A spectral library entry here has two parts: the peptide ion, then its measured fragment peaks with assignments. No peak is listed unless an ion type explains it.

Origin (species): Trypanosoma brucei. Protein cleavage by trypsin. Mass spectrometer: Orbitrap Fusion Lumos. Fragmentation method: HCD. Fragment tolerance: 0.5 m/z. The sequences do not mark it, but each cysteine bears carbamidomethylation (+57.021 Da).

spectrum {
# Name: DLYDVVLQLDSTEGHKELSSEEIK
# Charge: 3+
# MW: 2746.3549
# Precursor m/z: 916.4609
ProductMz	Abund	annotation
1573.8	11	y14
1260.5	27	y22++
1257.7	8	y11 13C
1256.7	15	y11
1178.9	42	y21++
1121.4	25	y20++
1071.9	94	y19++
1062.8	22	y19-H2O++ or y9
1022.3	100	y18++
1013.3	11	y18-H2O++
965.8	48	y17++
934.6	18	y8
901.5	24	y16++
898.5	9	b16-H2O++
892.7	13	y16-H2O++
845.1	30	y15++
818.5	8	b7
805.5	11	y7
787.7	25	y14++
705.5	13	b6
692.4	12	y6
607.3	9	b5 13C
606.4	32	b5
605.4	8	y5
588.3	9	b5-H2O or y5-NH3
578.3	14	a5
508.2	14	b4 13C
507.2	49	b4
392.2	18	b3
389.3	8	y3
371.3	8	y3-H2O
260.2	17	y2
242.2	14	y2-H2O
229.2	48	b2
201.2	68	a2
}
ID confidence: firm, 99%

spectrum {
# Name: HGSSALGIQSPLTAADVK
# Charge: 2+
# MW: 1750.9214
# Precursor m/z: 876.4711
ProductMz	Abund	annotation
1507.8	30	b16 13C
1506.8	34	b16
1312.7	26	y13
1200.7	35	y12 13C
1199.7	50	y12
1142.6	31	y11
1029.7	26	y10
938.5	50	b10
901.6	43	y9
867.7	100	precursor-H2O++
851.6	29	b9
814.4	51	y8
724.4	33	b8 13C
723.3	56	b8
625.4	25	b13++
604.1	37	y6
553.4	48	b6
503.3	44	y5
440.2	32	b5
432.3	23	y4
361.2	62	y3
282.2	26	b3
246.2	50	y2
195.1	39	b2
147.1	51	y1
}
ID confidence: firm, 99%

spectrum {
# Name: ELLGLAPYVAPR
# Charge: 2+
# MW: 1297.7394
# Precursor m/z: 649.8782
ProductMz	Abund	annotation
1057.6	16	y10 13C
1056.7	23	y10
944.6	31	y9 13C
943.6	58	y9
887.6	7	y8 13C
886.6	13	y8
774.5	22	y7 13C
773.5	55	y7
703.5	34	y6 13C
702.5	100	y6
605.4	9	y5
508.3	7	b5-H2O
498.4	6	a5
442.3	10	y4
413.3	16	b4
395.2	24	b4-H2O
385.3	6	a4
351.9	15	y6++
343.3	11	y3
338.2	17	b3-H2O
272.2	9	y2
255.2	6	y2-NH3
243.2	30	b2
225.2	9	b2-H2O
215.2	47	a2
175.2	12	y1
}
ID confidence: firm, 99%

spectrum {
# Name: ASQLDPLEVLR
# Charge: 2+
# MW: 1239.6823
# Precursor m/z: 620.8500
ProductMz	Abund	annotation
955.6	13	y8 13C
954.6	23	y8
842.5	15	y7 13C
841.6	38	y7
727.5	38	y6 13C
726.5	100	y6
533.1	11	y9-H2O++
516.3	8	y4
421.3	5	y7++
400.3	5	b4
387.3	8	y3
288.3	7	y2
287.2	13	b3
269.2	13	b3-H2O
175.2	11	y1
159.2	7	b2
141.2	5	b2-H2O
}
ID confidence: firm, 99%

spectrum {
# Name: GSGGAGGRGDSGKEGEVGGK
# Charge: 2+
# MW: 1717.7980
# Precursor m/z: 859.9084
ProductMz	Abund	annotation
1459.7	9	b17 13C
1458.7	18	b17
1430.7	9	a17
1360.7	17	b16 13C
1359.7	26	b16
1331.6	6	a16
1230.6	5	b15
1174.6	8	b14 13C
1173.6	20	b14
1119.6	5	y12
1044.5	17	b13
948.6	8	y10 13C
947.6	19	y10
916.5	5	b12
851.2	100	precursor-H2O++
842.5	10	y9-H2O or b11-NH3
831.6	5	y19++
787.1	15	b19++
773.4	11	b10 13C
772.4	36	b10
758.4	15	b18++
755.5	13	b10-H2O 13C
754.5	28	b10-H2O
680.4	16	b16++
675.3	16	y7
657.4	11	b9
615.8	6	b15++
600.4	9	b8
587.4	7	b14++
547.3	6	y6 13C
546.3	21	y6
360.2	32	y4
261.1	39	y3
204.1	9	y2
}
ID confidence: firm, 99%